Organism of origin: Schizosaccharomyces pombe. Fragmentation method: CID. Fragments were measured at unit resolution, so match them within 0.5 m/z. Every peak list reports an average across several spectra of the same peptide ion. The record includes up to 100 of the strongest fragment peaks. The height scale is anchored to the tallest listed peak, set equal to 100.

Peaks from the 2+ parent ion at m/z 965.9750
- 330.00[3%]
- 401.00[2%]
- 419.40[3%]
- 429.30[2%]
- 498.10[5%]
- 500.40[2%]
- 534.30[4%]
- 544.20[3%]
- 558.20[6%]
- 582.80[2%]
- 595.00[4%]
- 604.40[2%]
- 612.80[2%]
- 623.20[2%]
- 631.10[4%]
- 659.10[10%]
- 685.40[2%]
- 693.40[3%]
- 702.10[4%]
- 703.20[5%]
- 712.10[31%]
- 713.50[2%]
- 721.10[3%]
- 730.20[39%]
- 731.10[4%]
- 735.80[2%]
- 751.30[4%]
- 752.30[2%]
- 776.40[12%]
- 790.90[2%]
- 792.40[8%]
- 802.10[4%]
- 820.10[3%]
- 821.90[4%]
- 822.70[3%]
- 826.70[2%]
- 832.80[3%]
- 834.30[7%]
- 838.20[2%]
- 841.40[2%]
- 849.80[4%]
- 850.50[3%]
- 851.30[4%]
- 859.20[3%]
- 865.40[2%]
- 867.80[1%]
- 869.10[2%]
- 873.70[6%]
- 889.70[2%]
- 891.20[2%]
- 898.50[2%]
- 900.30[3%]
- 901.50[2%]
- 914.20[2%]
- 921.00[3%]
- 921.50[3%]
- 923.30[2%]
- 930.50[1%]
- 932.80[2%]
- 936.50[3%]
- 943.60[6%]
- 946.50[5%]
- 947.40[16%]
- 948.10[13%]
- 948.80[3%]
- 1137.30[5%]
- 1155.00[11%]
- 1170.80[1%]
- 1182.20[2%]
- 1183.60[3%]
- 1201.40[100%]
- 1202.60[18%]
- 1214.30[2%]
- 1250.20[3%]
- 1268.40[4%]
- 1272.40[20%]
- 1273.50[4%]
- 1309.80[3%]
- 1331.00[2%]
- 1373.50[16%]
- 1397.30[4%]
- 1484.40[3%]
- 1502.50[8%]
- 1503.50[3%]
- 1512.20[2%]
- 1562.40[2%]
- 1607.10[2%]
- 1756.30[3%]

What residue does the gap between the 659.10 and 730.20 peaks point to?
Observed 71.10, residue mass 71.04, matched to alanine (A).

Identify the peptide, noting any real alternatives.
{"DVDVETAPNTILEDLMR": 0.99}

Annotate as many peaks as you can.
330.00  b3
558.20  b5
631.10  a6
659.10  b6
702.10  a7
712.10  b7-H2O
730.20  b7
731.10  b7 M+1
776.40  y6
792.40  y14-H2O++
923.30  b9-H2O
1137.30  b11-H2O
1201.40  y10
1202.60  y10 M+1
1268.40  b12
1272.40  y11
1273.50  y11 M+1
1373.50  y12
1397.30  b13
1502.50  y13
1503.50  y13 M+1

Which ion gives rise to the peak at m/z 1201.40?
m/z 1201.40 is identified as y10, representing the last 10 residues (PNTILEDLMR), charge 1+.

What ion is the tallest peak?
At m/z 1201.40: y10, corresponding to the last 10 residues (PNTILEDLMR), charge 1+.